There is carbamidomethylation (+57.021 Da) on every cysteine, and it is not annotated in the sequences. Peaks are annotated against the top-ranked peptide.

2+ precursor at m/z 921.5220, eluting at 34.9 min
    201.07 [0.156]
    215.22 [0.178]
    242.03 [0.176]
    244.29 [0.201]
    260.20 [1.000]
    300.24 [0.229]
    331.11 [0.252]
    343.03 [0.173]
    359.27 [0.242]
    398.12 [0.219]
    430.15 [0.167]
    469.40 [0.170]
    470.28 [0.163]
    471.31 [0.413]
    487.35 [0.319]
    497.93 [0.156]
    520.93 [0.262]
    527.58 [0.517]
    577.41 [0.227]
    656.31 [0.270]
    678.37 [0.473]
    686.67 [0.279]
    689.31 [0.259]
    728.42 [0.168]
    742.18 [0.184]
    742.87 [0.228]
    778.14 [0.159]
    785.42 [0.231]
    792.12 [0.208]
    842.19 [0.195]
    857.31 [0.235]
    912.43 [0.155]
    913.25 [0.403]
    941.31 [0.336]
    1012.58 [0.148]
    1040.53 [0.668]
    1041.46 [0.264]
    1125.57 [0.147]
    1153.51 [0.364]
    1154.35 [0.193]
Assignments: {"260.20": "y2 +LK", "359.27": "y3 +V", "487.35": "y4 +Q", "689.31": "y6 +SD", "398.12": "b3 +RKI", "527.58": "b4 +E", "656.31": "b5 +E", "785.42": "b6 +E", "842.19": "b7 +G", "941.31": "b8 +V", "471.31": "b8^2", "1040.53": "b9 +V", "1153.51": "b10 +L", "577.41": "b10^2", "678.37": "b12^2 +SD", "792.12": "b14^2 +QV", "242.03": "y2-H2O", "469.40": "y4-H2O", "1125.57": "a10", "912.43": "prec-H2O^2", "1041.46": "b9 13C", "1154.35": "b10 13C"}
Plausible peptides:
1. RKIEEEGVVLSDQVLK [secure]
Mods: none; Monoisotopic mass: 1841.0258 Da; Backbone bonds with an ion: 11 of 15; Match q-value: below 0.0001; Protein match: Xanthine phosphoribosyltransferase (xpt, P42085)

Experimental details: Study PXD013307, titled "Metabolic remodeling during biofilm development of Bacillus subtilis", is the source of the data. Species: Bacillus subtilis subsp. subtilis NCIB 3610 = ATCC 6051 = DSM 10. Protease for the digest: trypsin. Fragmentation method: HCD. Fragment masses are of low resolution, good to about 0.5 m/z.